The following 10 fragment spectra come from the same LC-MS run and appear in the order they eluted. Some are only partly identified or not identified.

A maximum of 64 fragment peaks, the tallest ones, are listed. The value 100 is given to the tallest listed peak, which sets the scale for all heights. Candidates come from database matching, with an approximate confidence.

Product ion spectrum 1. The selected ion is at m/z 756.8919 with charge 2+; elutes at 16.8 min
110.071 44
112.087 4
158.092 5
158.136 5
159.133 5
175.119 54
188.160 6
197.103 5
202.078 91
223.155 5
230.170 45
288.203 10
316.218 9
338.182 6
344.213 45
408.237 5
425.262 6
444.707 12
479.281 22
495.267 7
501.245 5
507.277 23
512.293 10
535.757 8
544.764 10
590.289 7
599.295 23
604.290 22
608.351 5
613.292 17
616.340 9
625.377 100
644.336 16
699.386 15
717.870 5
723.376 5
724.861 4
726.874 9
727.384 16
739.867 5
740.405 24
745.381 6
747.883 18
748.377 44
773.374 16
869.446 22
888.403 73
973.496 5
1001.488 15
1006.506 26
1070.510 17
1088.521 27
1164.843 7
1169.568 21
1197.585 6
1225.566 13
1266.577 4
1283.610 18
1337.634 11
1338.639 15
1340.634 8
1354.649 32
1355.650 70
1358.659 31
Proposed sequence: (tmt)-NYHEDLSHIR
Match confidence: 0.99
Molecular formula: C63[13C]4H102N19[15N]O20
Monoisotopic mass: 1511.7684 Da
Residues the ladder does not order: none
Peak annotations:
imm H 110.071
imm R-NH3 112.087
y1-NH3 158.092
y1 175.119
whole tag 230.170
y2 288.203
a1 316.218
internal LSH 338.182
b1 344.213
y3-NH3 408.237
y3 425.262
b5 2+ 444.707
a2 479.281
y4-NH3 495.267
b6 2+ 501.245
b2 507.277
y4 512.293
b7-H2O 2+ 535.757
b7 2+ 544.764
b8-H2O 2+ 604.290
y5-NH3 608.351
b8 2+ 613.292
a3 616.340
y5 625.377
b3 644.336
y6-NH3 723.376
y6 740.405
a4 745.381
precursor-H2O 2+ 747.883
precursor-NH3 2+ 748.377
b4 773.374
y7 869.446
b5 888.403
a6 973.496
b6 1001.488
y8 1006.506
b7-H2O 1070.510
b7 1088.521
y9 1169.568

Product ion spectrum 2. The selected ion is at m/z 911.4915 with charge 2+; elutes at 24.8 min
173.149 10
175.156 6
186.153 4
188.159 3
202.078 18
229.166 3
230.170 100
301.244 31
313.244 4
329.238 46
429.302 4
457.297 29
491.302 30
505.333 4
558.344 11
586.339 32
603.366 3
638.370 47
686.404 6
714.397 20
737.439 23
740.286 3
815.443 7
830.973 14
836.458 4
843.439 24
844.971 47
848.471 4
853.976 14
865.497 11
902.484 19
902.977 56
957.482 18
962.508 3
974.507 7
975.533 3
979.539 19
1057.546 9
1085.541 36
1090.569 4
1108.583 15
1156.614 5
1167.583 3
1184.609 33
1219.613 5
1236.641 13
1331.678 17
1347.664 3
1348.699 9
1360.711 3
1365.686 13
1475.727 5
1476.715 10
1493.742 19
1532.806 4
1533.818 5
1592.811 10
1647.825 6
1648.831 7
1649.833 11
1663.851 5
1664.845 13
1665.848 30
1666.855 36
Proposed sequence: (tmt)-VQEQENQVFK(tmt)D
Match confidence: 0.99
Molecular formula: C74[13C]8H130N18[15N]2O26
Monoisotopic mass: 1820.9674 Da
Residues the ladder does not order: none
Peak annotations:
whole tag 230.170
a1 301.244
b1 329.238
a2 429.302
b2 457.297
y2 491.302
internal FK(tmt) 505.333
a3 558.344
b3 586.339
y3 638.370
a4 686.404
b4 714.397
y4 737.439
a5 815.443
b10-NH3 2+ 836.458
b5 843.439
b10 2+ 844.971
y5-NH3 848.471
y5 865.497
precursor-H2O 2+ 902.484
precursor-NH3 2+ 902.977
b6 957.482
y6-NH3 962.508
y6 979.539
a7 1057.546
b7 1085.541
y7-H2O 1090.569
y7 1108.583
a8 1156.614
b8-NH3 1167.583
b8 1184.609
y8-NH3 1219.613
y8 1236.641
b9 1331.678
y9-H2O 1347.664
y9 1365.686
y10-H2O 1475.727
y10-NH3 1476.715
y10 1493.742

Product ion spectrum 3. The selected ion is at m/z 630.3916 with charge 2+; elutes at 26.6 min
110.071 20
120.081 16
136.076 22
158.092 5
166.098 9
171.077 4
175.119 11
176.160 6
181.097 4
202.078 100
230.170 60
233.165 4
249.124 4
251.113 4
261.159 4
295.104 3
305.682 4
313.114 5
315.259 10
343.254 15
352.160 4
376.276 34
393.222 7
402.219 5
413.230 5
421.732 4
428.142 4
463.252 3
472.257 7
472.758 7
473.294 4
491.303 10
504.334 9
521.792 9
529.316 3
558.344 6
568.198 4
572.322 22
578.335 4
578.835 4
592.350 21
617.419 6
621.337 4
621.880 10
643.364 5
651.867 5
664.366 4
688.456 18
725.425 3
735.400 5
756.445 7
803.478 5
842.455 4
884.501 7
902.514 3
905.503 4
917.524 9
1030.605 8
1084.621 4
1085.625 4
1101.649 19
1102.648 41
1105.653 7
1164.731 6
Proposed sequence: (tmt)-LNDALQK(tmt)
Match confidence: 0.95
Molecular formula: C50[13C]8H100N12[15N]2O16
Monoisotopic mass: 1258.7651 Da
Residues the ladder does not order: none
Peak annotations:
whole tag 230.170
a1 315.259
b1 343.254
y1 376.276
y2 504.334
b3 572.322
y3 617.419
precursor-NH3 2+ 621.880
b4 643.364
y4 688.456
b5 756.445
y5 803.478
b6 884.501
y6 917.524

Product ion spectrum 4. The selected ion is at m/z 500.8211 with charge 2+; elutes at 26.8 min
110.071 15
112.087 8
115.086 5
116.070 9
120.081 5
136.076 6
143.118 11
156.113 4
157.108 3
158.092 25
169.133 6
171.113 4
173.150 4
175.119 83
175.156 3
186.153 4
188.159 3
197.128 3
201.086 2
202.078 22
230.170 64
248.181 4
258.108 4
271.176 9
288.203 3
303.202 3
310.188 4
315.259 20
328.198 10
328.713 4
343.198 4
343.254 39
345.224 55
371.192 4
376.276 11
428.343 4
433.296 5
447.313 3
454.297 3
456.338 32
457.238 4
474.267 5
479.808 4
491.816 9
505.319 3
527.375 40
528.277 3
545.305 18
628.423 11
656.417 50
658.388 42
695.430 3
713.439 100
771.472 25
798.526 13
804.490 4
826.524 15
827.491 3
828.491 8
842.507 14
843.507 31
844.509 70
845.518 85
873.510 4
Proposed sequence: (tmt)-LIAEGIR
Match confidence: 0.90
Molecular formula: C42[13C]4H82N11[15N]O12
Monoisotopic mass: 999.6280 Da
Residues the ladder does not order: none
Peak annotations:
imm R-NH3 112.087
internal GI-CO 143.118
y1-H2O 157.108
y1-NH3 158.092
internal GI 171.113
y1 175.119
internal AE 201.086
whole tag 230.170
internal AEG 258.108
y2-NH3 271.176
y2 288.203
a1 315.259
y3-NH3 328.198
b1 343.254
y3 345.224
internal IAEG 371.192
a2 428.343
b2 456.338
y4-NH3 457.238
y4 474.267
precursor-H2O 2+ 491.816
b3 527.375
y5-NH3 528.277
y5 545.305
a4 628.423
b4 656.417
y6 658.388
b5-H2O 695.430
b5 713.439
a6 798.526
b6 826.524

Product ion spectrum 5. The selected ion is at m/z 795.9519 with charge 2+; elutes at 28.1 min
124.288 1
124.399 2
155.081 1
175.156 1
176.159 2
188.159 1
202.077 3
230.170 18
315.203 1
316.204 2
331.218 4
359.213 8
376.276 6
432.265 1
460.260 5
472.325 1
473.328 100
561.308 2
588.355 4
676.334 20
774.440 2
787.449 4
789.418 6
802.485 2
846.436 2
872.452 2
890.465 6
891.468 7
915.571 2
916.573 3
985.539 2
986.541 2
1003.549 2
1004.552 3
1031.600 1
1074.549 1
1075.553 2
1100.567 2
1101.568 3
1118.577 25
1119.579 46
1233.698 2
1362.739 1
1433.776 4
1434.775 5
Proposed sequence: (tmt)-ETTDLTIDPK(tmt)
Match confidence: 0.99
Molecular formula: C64[13C]8H121N13[15N]2O24
Monoisotopic mass: 1589.8918 Da
Residues the ladder does not order: none
Peak annotations:
whole tag 230.170
a1 331.218
b1 359.213
y1 376.276
a2 432.265
b2 460.260
y2 473.328
b3 561.308
y3 588.355
b4 676.334
b5 789.418
y5 802.485
b6-H2O 872.452
b6 890.465
b6 M+1 891.468
y6 915.571
b7-H2O 985.539
b7-H2O M+1 986.541
b7 1003.549
b8-H2O 1100.567
b8 1118.577

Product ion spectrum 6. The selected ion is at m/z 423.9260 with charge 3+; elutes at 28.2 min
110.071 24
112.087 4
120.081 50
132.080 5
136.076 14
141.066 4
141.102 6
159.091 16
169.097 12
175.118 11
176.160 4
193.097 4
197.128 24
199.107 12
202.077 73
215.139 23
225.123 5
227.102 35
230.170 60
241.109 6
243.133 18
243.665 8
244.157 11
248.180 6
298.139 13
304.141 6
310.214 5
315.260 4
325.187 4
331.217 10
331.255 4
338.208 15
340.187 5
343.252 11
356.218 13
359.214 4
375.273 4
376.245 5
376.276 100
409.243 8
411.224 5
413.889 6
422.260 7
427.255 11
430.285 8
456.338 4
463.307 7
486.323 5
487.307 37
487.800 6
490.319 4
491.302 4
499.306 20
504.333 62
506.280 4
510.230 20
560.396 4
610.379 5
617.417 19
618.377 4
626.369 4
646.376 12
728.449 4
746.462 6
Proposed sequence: unassigned

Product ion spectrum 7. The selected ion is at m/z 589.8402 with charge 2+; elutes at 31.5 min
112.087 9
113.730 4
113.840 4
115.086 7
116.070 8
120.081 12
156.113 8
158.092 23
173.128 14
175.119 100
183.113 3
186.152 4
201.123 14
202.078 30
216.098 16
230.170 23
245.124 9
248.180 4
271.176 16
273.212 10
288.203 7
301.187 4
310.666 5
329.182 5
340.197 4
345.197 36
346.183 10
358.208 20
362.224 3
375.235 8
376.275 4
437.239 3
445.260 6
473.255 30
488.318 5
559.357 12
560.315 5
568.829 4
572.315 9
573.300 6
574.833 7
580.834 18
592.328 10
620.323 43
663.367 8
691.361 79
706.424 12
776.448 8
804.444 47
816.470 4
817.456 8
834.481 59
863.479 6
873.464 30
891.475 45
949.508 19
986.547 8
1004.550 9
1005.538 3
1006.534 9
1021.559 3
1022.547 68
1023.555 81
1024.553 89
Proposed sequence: (tmt)-DQFALSLR
Match confidence: 0.99
Molecular formula: C50[13C]4H88N13[15N]O15
Monoisotopic mass: 1177.6658 Da
Protein: TonB-dependent receptor (EU348_08880, A0A411DLW0)
Residues: 559-566
Residues the ladder does not order: none
Peak annotations:
imm R-NH3 112.087
imm F 120.081
y1-NH3 158.092
internal LS-CO 173.128
y1 175.119
internal LS-H2O 183.113
internal LS 201.123
whole tag 230.170
y2-NH3 271.176
y2 288.203
b1 345.197
y3-NH3 358.208
y3 375.235
a2 445.260
b2 473.255
y4 488.318
y5 559.357
precursor-H2O 2+ 580.834
a3 592.328
b3 620.323
a4 663.367
b4 691.361
y6 706.424
a5 776.448
b5 804.444
y7-H2O 816.470
y7-NH3 817.456
y7 834.481
a6 863.479
b6-H2O 873.464
b6 891.475
b7-H2O 986.547

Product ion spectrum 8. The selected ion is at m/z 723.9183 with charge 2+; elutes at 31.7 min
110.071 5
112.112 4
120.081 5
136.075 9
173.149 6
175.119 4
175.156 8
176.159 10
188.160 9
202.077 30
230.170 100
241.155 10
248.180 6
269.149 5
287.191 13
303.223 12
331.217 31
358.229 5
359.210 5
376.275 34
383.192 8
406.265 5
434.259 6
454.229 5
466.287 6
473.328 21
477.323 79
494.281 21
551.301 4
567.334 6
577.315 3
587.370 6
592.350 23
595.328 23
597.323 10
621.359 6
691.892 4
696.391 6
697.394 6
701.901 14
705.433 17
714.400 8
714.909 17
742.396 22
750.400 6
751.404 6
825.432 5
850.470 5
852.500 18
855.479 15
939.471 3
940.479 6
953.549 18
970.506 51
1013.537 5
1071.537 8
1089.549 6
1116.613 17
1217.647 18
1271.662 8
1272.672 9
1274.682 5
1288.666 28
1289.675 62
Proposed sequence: (tmt)-TYTFIDTK(tmt)
Match confidence: 0.98
Molecular formula: C62[13C]8H109N11[15N]2O19
Monoisotopic mass: 1445.8172 Da
Residues the ladder does not order: none
Peak annotations:
imm F 120.081
imm Y 136.075
whole tag 230.170
a1 303.223
b1 331.217
y1 376.275
a2 466.287
y2 477.323
b2 494.281
a3 567.334
b3-H2O 577.315
y3 592.350
b3 595.328
y4 705.433
a4 714.400
precursor-H2O 2+ 714.909
b4 742.396
y5 852.500
b5 855.479
y6 953.549
b6 970.506
y7 1116.613

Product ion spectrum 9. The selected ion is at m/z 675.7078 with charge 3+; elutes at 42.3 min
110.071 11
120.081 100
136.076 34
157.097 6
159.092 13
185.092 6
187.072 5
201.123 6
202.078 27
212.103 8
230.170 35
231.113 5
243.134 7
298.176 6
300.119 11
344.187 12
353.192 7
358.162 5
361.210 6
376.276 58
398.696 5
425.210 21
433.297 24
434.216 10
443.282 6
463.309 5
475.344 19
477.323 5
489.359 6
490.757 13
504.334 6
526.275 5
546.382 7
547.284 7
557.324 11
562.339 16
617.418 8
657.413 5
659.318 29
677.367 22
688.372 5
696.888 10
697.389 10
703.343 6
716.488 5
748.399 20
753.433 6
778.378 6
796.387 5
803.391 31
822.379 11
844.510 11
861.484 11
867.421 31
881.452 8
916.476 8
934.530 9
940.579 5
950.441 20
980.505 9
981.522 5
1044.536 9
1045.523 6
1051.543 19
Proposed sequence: (tmt)-GFTC(cam)TALAILADEGK(tmt)
Match confidence: 0.99
Molecular formula: C84[13C]8H151N19[15N]2O27S
Monoisotopic mass: 2024.1018 Da
Residues the ladder does not order: G1-T5
Peak annotations:
imm F 120.081
whole tag 230.170
y1 376.276
y2 433.297
y3 562.339
y4 677.367
y5 748.399
b5-H2O 778.378
b5 796.387
y6 861.484
b6 867.421
b7 980.505
b8 1051.543

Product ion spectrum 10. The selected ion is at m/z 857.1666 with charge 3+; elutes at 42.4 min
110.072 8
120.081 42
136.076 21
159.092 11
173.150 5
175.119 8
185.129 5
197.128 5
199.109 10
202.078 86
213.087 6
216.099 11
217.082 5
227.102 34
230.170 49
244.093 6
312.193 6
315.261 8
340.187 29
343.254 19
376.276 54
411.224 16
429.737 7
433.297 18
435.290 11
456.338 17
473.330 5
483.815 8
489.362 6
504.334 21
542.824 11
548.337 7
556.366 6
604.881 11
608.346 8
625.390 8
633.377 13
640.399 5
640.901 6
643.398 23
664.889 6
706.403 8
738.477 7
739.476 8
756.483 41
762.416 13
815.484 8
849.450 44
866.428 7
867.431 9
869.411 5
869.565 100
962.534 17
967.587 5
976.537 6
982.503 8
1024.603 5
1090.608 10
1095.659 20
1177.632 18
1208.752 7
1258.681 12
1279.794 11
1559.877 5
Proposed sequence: (tmt)-VGGISILPELALSQLSEEQK(tmt)
Match confidence: 0.99
Molecular formula: C109[13C]8H199N25[15N]2O36
Monoisotopic mass: 2568.4780 Da
Residues the ladder does not order: V1-I4, P8-E9, S13-Q14
Peak annotations:
internal LA 185.129
internal PE-CO 199.109
internal SQ 216.099
internal SE 217.082
internal PE 227.102
whole tag 230.170
internal LPE 340.187
y1 376.276
internal PELA 411.224
y2 504.334
b4 556.366
b5-H2O 625.390
y3 633.377
b5 643.398
b6-H2O 738.477
b6 756.483
y4 762.416
y5 849.450
b7 869.565
y6 962.534
b9 1095.659
y8 1177.632
b10 1208.752
b11 1279.794

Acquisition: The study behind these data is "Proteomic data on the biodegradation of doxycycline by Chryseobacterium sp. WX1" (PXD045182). The biological material was derived from Chryseobacterium sp. P567. The sample: strain: WX1; material: cells; time: 24 h; medium: doxycycline degradation medium. The enzyme used for digestion was trypsin. Fragmentation: HCD; instrument: Orbitrap Exploris 480.